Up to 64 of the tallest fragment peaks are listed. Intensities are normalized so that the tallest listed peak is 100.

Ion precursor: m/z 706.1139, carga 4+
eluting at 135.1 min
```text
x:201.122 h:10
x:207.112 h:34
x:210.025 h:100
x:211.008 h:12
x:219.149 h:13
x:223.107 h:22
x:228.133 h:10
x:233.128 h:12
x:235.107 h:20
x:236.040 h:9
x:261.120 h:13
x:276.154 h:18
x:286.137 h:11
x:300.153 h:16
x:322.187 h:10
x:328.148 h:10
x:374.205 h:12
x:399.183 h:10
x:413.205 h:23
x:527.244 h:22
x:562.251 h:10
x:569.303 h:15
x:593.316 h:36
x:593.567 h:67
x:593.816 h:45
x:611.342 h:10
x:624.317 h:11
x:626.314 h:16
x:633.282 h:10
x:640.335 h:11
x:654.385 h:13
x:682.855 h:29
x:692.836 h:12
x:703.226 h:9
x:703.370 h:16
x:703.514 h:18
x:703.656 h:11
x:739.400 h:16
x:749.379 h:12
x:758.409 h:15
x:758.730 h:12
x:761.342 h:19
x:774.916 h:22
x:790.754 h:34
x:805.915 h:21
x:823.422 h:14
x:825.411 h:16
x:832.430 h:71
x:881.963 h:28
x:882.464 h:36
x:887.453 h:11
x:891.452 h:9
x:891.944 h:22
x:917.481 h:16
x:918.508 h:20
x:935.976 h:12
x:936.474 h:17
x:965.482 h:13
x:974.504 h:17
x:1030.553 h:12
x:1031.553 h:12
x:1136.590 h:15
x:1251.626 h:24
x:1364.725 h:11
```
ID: YAPTEAQLNAVDALIDSMSLAKKDEK
Assignment confidence: 0.99
Other contenders: none found
Modified residues: none | Chemical formula: C122H201N31O43S | Calculated mass: 2820.4215 Da | Precursor error: +1.8 ppm | Share of listed intensity explained: 40% | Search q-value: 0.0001 | Protein match: X-ray repair cross-complementing protein 5 (XRCC5, P13010) | Taxon: Homo sapiens | Observed mass: 2820.426 Da | Order taken from the database: Y1-A2, P3-E5, S17-D24, E25-K26
Assignments: {"a(2)": 207.112, "b(2)": 235.107, "y(2)": 276.154, "internal AVD": 286.137, "internal DAL": 300.153, "internal PTE": 328.148, "internal APTE": 399.183, "internal PTEAQ": 527.244, "b(5)": 562.251, "y(11)++": 626.314, "b(6)": 633.282, "y(12)++": 682.855, "y(13)++": 739.400, "b(7)": 761.342, "y(14)++": 774.916, "y(15)-H2O++": 823.422, "y(15)++": 832.430, "y(16)++": 881.963, "y(16)++ M+1": 882.464, "y(17)++": 917.481, "y(18)++": 974.504, "y(9)-H2O": 1031.553, "y(10)": 1136.590, "y(11)": 1251.626}

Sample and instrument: Species in the dataset: Homo sapiens and Mus musculus. Proteins were subjected to digestion with trypsin. Run on Q Exactive.